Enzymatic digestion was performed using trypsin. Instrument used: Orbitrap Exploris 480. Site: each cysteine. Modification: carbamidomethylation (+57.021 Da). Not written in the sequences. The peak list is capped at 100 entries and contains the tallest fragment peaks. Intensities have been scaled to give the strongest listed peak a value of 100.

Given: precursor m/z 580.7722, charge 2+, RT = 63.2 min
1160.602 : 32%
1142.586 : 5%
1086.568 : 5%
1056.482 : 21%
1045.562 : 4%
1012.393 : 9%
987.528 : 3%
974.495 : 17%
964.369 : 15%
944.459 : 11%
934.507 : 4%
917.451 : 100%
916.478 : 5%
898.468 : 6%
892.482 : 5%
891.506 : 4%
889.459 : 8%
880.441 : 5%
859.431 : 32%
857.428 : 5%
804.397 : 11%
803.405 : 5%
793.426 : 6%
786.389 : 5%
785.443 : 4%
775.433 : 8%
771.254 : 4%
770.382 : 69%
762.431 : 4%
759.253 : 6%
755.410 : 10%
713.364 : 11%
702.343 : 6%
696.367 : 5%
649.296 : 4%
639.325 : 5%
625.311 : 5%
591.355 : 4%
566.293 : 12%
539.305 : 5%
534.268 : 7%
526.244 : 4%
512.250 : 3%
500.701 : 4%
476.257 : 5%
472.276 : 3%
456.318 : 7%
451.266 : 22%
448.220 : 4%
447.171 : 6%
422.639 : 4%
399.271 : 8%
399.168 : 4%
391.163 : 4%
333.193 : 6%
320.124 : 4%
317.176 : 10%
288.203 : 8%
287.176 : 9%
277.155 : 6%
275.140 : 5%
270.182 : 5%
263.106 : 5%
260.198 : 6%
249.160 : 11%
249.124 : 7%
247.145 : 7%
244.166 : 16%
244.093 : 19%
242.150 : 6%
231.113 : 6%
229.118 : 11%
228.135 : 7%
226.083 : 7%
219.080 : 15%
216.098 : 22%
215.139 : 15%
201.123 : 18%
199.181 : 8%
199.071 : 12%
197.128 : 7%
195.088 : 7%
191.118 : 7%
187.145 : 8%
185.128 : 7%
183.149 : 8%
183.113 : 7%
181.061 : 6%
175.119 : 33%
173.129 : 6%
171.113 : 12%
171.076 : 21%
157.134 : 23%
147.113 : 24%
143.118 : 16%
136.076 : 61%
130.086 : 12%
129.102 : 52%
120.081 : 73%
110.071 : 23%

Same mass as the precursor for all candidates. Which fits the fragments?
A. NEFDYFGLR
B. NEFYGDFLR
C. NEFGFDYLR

Selected: C, NEFGFDYLR.

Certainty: almost certain
Assigned peaks: imm. F = 120.081 | imm. Y = 136.076 | y1 = 175.119 | a2 = 216.098 | b2-H2O = 226.083 | b2 = 244.093 | y4-NH3++ = 275.140 | y2 = 288.203 | int GFD = 320.124 | b3 = 391.163 | y3 = 451.266 | y4 = 566.293 | y5 = 713.364 | y6 = 770.382 | y7 = 917.451